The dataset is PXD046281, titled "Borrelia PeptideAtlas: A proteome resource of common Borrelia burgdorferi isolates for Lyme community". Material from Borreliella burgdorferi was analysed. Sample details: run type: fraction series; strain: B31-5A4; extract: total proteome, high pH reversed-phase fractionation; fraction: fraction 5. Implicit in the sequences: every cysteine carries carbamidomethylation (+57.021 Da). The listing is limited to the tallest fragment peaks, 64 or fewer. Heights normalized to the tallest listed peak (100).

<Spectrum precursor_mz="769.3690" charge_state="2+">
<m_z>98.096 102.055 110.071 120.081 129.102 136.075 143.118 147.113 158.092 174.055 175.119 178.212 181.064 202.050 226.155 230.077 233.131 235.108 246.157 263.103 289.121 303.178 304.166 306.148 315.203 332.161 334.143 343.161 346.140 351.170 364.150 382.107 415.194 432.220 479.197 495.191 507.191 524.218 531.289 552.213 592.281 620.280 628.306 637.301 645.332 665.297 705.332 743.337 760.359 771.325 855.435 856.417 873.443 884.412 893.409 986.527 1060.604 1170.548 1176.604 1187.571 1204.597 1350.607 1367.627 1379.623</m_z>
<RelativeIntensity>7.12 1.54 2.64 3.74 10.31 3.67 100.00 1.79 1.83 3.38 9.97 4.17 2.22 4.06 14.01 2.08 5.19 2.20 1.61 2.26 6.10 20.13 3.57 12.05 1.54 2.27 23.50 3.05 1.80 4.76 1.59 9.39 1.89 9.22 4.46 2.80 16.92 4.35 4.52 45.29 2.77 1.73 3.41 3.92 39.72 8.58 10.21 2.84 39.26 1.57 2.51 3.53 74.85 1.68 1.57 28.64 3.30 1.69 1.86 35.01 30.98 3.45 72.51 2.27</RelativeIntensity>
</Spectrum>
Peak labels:
y7 873.443
y5 645.332
y6 760.359
y1 175.119
b5 665.297
y4 531.289
a5 637.301
immonium F 120.081
y2 304.166
y7-17 856.417
y5-17 628.306
internal-LDN 343.161
y6-17 743.337
y7-18 855.435
y1-17 158.092
b7 893.409
immonium E 102.055
Likeliest peptide: [Acetyl]-N[Deamidated]FVNFLDNLNER
Reliability: 70%
Not ruled out: [Acetyl]-NFVN[Deamidated]FLDNLNER (confidence 30%)